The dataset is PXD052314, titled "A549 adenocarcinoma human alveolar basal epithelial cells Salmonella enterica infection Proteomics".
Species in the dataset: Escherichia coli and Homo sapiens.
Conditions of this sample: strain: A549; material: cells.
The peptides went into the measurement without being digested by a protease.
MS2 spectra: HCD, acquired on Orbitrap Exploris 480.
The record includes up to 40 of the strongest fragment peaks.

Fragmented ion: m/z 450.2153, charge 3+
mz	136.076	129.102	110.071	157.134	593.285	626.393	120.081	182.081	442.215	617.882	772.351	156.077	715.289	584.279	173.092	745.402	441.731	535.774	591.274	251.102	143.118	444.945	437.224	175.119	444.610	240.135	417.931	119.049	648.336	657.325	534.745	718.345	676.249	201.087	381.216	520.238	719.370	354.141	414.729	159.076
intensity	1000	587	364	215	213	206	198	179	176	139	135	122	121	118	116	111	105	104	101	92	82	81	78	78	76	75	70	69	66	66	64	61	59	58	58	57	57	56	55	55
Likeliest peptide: YDSTHGKFHGTV
Confidence: 0.90
Other contenders: none found
Mods: none | Molecular formula: C60H85N17O19 | Monoisotopic mass: 1347.6208 Da | Precursor error: +2.4 ppm | Share of listed intensity explained: 41% | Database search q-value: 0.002 | Protein match: Glyceraldehyde-3-phosphate dehydrogenase (GAPDH, P04406) | Position in protein: 49-60 | Stretches of unproven order: S3-T4, G6-V12
What each peak is:
745.40: y7+
441.73: y8++
535.77: y10++
593.29: y11++
584.28: y11-H2O++
251.10: a2+
159.08: internal GT
110.07: imm H
120.08: imm F
136.08: imm Y